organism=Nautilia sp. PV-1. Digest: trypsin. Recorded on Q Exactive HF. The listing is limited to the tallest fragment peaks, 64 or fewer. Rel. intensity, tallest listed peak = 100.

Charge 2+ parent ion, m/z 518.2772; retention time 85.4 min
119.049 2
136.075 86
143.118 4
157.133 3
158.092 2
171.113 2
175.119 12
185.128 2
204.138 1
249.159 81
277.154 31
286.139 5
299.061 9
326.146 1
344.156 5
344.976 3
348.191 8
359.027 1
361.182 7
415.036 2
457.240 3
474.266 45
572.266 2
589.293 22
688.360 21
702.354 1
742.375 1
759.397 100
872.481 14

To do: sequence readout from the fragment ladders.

Given a precursor m/z of 518.2772 and a charge of 2+, the neutral mass equals 1034.540 Da.

Beginning at water plus a proton (19.018), read the y ions from the C-terminus:
y1 175.119: +156.101 = R
y(n) 361.182: +186.063 = possibly W, or A + D, or E + G
y(n) 474.266: +113.084 = L/I
y(n) 589.293: +115.027 = D
y(n) 688.360: +99.067 = V
y(n) 759.397: +71.037 = A
y(n) 872.481: +113.084 = L/I
Beyond the last y ion, up to the whole peptide (MH+): 163.07 = Y

b series (read from the N-terminus; start 1.007, a proton):
b2 277.154: +276.147 = possibly L/I + Y
b3 348.191: +71.037 = A

Combined: YLAVDL{186.063}R. These steps give only the mass of each gap. Mass does not tell L from I, so L stands for either.

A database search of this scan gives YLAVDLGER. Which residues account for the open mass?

Gap 186.063 -> GE (186.064)
The peptide's calculated mass is 1034.540 Da.

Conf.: secure
Assignments:
| m/z | ion |
|---|---|
| 175.119 | y1 |
| 361.182 | y3 |
| 474.266 | y4 |
| 589.293 | y5 |
| 688.360 | y6 |
| 759.397 | y7 |
| 872.481 | y8 |
| 277.154 | b2 |
| 348.191 | b3 |
| 158.092 | y1-NH3 |
| 344.156 | y3-NH3 |
| 457.240 | y4-NH3 |
| 572.266 | y5-NH3 |
| 742.375 | y7-NH3 |
| 249.159 | a2 |
| 143.118 | int(AV-CO) |
| 157.133 | int(LA-CO) |
| 171.113 | int(AV) |
| 185.128 | int(LA) |
| 286.139 | int(AVD) |
| 136.075 | Y immonium |